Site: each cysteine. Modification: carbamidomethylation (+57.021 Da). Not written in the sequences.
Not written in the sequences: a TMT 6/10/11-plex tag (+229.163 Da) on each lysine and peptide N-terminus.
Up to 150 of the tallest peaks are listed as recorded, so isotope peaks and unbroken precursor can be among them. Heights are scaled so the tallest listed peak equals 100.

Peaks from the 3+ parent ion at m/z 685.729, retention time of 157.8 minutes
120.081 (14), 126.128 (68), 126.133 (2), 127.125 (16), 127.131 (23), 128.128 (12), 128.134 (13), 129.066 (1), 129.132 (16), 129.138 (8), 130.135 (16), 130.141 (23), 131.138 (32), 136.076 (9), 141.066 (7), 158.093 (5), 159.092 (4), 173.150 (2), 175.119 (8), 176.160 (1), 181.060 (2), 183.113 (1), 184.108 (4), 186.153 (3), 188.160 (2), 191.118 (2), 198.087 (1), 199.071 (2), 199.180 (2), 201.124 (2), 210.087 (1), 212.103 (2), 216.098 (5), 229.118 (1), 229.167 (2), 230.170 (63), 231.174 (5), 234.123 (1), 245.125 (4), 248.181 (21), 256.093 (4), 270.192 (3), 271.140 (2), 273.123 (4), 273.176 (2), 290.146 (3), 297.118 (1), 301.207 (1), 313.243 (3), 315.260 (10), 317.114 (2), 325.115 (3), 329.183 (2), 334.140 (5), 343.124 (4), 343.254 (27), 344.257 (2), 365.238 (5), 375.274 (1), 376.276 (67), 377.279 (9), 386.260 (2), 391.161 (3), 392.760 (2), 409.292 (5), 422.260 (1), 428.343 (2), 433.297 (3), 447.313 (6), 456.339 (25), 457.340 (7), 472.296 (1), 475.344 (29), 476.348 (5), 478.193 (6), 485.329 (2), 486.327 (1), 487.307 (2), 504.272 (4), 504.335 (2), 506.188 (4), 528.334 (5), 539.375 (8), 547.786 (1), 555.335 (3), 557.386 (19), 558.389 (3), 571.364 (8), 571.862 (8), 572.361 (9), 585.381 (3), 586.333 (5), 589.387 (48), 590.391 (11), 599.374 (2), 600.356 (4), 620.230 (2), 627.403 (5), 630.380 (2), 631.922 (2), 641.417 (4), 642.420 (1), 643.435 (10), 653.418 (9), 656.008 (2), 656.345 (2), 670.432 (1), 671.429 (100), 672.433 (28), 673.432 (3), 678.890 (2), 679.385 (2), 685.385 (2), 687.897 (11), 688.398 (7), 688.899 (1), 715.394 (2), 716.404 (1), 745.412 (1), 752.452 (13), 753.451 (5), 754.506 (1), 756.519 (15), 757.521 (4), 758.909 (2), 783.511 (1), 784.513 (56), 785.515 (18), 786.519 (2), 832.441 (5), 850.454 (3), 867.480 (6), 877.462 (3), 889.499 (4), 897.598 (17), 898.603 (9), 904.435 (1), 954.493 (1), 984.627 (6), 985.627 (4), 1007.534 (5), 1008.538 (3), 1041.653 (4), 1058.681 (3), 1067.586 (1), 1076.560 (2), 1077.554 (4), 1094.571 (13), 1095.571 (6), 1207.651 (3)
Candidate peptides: {"LITNLLSGM(+15.99)DYNVK": "very likely"}
Share of listed intensity explained: 76%; Bonds covered: 13 of 13; From protein: Collagen alpha-1(XIV) chain (COL14A1, Q05707); Protein's organism: Homo sapiens; Cleavage: one end was not made by the enzyme; Stretches of unproven order: none
Explained peaks: b4+ 671.43, reporter ion 126.13, y1+ 376.28, whole tag 230.17, b5+ 784.51, y3+ 589.39, reporter ion 131.14, y2+ 475.34, b4+ isotope 672.43, b1+ 343.25, b2+ 456.34, reporter ion 130.14, reporter ion 127.13, b3+ 557.39, b5+ isotope 785.52, b6+ 897.60, reporter ion 127.13, reporter ion 129.13, reporter ion 130.14, a5+ 756.52, y4+ 752.45, y8-CH4SO+ 1094.57, reporter ion 128.13, reporter ion 128.13, y3+ isotope 590.39, a1+ 315.26, a4+ 643.44, b4-H2O+ 653.42, y1+ isotope 377.28, imm(Y) 136.08, b6+ isotope 898.60, y3-NH3+ 572.36, reporter ion 129.14, b3-H2O+ 539.38, b2+ isotope 457.34, b7+ 984.63, y8-CH4SO+ isotope 1095.57, y5+ 867.48, y4+ isotope 753.45, y7-CH4SO+ 1007.53, TN internal 216.10, y2+ isotope 476.35, whole tag isotope 231.17, b7+ isotope 985.63, a5+ isotope 757.52, b8+ 1041.65, y5-NH3+ 850.45, b3+ isotope 558.39, y7-CH4SO+ isotope 1008.54, y9-CH4SO+ 1207.65, b4+ 2nd isotope 673.43, LS internal 201.12, ITN internal 329.18, a2+ 428.34, reporter ion 126.13, b5+ 2nd isotope 786.52, b1+ isotope 344.26, LS-H2O internal 183.11, TN-H2O internal 198.09

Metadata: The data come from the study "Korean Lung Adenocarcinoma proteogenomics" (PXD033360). The sample under study is from Homo sapiens. The sample: material: lung tissue; clinical group: never-smoker lung adenocarcinoma without EGFR or ALK alteration; extract: tryptic peptides, high-pH reversed-phase fraction, global proteome; fraction: 8. The proteins underwent trypsin digestion. The mass spectrometer used was Q Exactive, with HCD as the fragmentation method.